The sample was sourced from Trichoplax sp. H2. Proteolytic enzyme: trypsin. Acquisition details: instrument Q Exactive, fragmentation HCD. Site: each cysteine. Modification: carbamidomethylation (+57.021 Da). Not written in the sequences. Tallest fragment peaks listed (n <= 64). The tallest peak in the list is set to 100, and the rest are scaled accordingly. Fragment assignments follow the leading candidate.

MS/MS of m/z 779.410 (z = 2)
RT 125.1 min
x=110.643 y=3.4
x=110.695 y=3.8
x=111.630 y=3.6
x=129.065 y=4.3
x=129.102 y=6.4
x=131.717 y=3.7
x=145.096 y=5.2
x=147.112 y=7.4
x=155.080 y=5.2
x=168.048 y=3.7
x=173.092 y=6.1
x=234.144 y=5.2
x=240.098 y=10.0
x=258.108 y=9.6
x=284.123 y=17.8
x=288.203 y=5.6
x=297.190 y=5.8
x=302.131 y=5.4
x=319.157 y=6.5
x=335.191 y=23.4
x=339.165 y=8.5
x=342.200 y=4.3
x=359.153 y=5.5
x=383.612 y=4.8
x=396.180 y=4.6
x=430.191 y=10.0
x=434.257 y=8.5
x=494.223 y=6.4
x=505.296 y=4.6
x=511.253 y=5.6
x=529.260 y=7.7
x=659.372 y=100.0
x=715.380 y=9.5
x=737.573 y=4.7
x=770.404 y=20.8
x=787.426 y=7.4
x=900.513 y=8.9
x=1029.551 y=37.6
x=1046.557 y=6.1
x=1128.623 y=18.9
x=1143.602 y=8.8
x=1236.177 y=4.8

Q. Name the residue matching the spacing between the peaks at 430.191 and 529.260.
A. Here the gap is 99.069, a match for valine (V) with its residue mass of 99.068.

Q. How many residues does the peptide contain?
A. Number of residues: 15.

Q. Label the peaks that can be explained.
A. 147.11 is y1+ +K; 234.14 is y2+ +S; 335.19 is y3+ +T; 434.26 is y4+ +V; 505.30 is y5+ +A; 659.37 is y7+ +PG; 787.43 is y8+ +Q; 900.51 is y9+ +L; 1029.55 is y10+ +E; 1128.62 is y11+ +V; 173.09 is b2+ +AT; 302.13 is b3+ +E; 430.19 is b4+ +Q; 529.26 is b5+ +V; 129.10 is y1-H2O+; 155.08 is b2-H2O+; 284.12 is b3-H2O+; 511.25 is b5-H2O+; 145.10 is a2+; 770.40 is p-H2O++; 129.07 is GA internal; 240.10 is EQ-H2O internal; 258.11 is EQ internal; 342.20 is VEL internal; 359.15 is TEQ internal

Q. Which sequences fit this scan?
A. ATEQVELQPGAVTSK - secure, 99%